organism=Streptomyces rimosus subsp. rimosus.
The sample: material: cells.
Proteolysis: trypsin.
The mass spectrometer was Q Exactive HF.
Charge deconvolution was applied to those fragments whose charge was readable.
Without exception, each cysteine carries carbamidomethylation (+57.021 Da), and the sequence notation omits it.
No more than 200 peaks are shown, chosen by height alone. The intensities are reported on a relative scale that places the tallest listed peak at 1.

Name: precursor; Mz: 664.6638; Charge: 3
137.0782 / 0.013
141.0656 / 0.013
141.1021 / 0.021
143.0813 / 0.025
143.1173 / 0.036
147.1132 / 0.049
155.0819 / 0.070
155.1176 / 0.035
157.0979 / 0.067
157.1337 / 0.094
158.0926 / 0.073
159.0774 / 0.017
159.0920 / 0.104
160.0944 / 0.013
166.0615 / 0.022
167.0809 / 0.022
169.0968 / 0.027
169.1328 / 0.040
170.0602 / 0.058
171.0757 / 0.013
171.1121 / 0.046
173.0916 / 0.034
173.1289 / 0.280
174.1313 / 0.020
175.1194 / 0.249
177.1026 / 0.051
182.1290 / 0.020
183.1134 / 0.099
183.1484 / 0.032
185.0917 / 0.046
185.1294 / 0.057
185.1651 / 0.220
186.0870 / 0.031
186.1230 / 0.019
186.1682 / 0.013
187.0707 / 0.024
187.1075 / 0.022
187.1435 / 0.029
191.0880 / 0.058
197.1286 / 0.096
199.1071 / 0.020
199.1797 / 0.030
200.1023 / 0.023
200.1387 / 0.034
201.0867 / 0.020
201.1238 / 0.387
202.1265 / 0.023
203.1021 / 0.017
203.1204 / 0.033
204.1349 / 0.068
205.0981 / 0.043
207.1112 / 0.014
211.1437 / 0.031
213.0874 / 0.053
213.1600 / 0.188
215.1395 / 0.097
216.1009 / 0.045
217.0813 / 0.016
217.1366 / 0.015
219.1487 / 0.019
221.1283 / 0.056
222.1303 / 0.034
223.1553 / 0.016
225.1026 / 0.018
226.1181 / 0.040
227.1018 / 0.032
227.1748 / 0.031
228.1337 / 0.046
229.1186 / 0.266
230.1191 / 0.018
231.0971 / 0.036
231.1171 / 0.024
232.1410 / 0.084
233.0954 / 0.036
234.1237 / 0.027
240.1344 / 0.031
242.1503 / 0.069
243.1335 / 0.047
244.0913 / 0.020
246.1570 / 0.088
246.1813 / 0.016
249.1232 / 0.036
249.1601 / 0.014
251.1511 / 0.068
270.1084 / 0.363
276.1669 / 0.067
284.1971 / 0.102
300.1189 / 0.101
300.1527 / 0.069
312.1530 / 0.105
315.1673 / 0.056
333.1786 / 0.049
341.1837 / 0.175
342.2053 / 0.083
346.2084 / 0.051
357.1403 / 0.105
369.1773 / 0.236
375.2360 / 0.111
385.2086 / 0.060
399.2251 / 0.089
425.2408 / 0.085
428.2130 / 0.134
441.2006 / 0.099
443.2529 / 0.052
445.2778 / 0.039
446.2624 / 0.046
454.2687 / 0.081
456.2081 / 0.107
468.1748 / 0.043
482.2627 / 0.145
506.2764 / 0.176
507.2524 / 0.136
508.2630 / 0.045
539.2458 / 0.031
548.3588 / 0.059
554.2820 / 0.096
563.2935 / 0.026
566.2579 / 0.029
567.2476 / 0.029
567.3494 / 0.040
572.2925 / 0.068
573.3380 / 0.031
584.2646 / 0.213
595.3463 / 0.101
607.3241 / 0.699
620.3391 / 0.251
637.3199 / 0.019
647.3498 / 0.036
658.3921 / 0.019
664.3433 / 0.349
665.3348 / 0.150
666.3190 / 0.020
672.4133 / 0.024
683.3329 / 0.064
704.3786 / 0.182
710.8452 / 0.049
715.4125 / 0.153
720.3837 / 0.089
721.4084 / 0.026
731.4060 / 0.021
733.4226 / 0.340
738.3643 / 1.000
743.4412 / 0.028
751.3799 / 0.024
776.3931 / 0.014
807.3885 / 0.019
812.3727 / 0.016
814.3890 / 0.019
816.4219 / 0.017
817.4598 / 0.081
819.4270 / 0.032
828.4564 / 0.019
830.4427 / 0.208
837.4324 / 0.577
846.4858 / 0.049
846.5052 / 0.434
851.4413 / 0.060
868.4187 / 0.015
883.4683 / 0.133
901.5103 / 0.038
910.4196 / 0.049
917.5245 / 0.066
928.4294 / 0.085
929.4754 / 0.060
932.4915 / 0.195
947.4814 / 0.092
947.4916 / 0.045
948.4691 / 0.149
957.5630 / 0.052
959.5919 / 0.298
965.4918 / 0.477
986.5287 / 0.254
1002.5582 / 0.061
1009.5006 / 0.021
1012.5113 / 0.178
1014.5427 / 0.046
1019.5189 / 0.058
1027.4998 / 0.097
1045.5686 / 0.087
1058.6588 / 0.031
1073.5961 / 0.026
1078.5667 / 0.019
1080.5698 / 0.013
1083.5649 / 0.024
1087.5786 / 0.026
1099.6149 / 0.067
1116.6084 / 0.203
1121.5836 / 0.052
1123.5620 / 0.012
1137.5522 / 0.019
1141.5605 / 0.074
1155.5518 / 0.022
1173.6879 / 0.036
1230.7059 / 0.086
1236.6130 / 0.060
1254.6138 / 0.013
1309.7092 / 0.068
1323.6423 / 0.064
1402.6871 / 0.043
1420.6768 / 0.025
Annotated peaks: 158.09: y1-NH3, 175.12: y1, 201.12: a2, 202.13: a2+i, 229.12: b2, 230.12: b2+i, 276.17: y2, 300.12: internal PSD, 342.21: b3, 357.14: internal PSDG, 375.24: y3, 425.24: b4-H2O, 443.25: b4, 456.21: internal PSDGV, 506.28: y4, 554.28: b5-H2O, 572.29: b5, 584.26: internal PSDGVQ, 607.32: y5, 710.85: y13²⁺, 738.36: y6, 819.43: y7-H2O, 837.43: y7, 910.42: b9-H2O, 928.43: b9, 947.48: y8-H2O, 948.47: y8-NH3, 965.49: y8, 1027.50: b10, 1121.58: y10, 1137.55: b11-H2O, 1155.55: b11, 1236.61: y11, 1254.61: b12, 1323.64: y12, 1402.69: y13-H2O
Putative peptide: LDLTEPSDGVQVMTMVTR
Conf.: 99%
Modified residues: none
Elemental formula: C83H142N22O30S2
Precursor mass error: -0.4 ppm
Bond coverage: 16 of 17
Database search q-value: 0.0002
From protein: Polyketide cyclase (SRIMR7_02440, A0ABY3YTB5)
Organism: Streptomyces rimosus